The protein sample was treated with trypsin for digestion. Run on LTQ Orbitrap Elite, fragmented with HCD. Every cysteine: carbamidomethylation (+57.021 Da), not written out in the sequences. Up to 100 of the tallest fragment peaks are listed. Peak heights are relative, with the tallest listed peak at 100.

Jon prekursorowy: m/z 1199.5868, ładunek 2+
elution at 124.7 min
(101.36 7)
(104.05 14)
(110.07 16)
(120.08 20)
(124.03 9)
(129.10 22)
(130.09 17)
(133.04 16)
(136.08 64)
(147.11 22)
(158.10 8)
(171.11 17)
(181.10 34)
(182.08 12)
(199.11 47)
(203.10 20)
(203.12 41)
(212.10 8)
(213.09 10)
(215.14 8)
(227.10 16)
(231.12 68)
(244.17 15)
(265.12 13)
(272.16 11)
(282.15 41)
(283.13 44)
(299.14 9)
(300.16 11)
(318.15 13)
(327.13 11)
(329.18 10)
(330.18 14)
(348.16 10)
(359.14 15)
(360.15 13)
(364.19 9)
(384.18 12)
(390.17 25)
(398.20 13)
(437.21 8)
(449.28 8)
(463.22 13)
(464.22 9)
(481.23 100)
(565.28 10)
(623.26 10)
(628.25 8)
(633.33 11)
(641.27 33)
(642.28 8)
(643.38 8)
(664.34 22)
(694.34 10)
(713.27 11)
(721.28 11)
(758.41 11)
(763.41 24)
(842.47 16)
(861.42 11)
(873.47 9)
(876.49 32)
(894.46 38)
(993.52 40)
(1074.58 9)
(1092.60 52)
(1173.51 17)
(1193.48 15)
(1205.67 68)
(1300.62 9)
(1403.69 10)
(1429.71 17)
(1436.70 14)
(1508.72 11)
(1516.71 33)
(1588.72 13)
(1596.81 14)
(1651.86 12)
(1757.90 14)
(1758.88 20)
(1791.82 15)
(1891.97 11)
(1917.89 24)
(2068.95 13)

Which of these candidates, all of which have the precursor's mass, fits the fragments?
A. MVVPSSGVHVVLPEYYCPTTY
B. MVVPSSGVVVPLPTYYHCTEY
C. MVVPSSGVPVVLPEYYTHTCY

A. Count the b and y ions that match: 15 for A, 4 for B and 4 for C.

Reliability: very high, 99%
Annotation: 481.23 (y4), 1205.67 (b12), 231.12 (b2), 136.08 (Y immonium), 1092.60 (b11), 199.11 (int(PT)), 283.13 (y2), 203.12 (a2), 282.15 (int(PTT-H2O)), 993.52 (b10), 894.46 (b9), 181.10 (int(PT-H2O)), 641.27 (y5), 390.17 (int(PEY)), 1917.89 (b17), 203.10 (int(TT)), 171.11 (int(PT-CO)), 133.04 (C(cam) immonium), 110.07 (H immonium), 227.10 (int(PE)), 359.14 (int(CPT)), 1193.48 (y9), 1757.90 (b16), 104.05 (M immonium), 330.18 (b3), 463.22 (y4-H2O), 2068.95 (y18), 265.12 (y2-H2O), 182.08 (y1), 384.18 (y3), 300.16 (int(PTT)), 713.27 (int(PEYYC)), 565.28 (int(PSSGVH)), 623.26 (y5-H2O), 1074.58 (b11-H2O)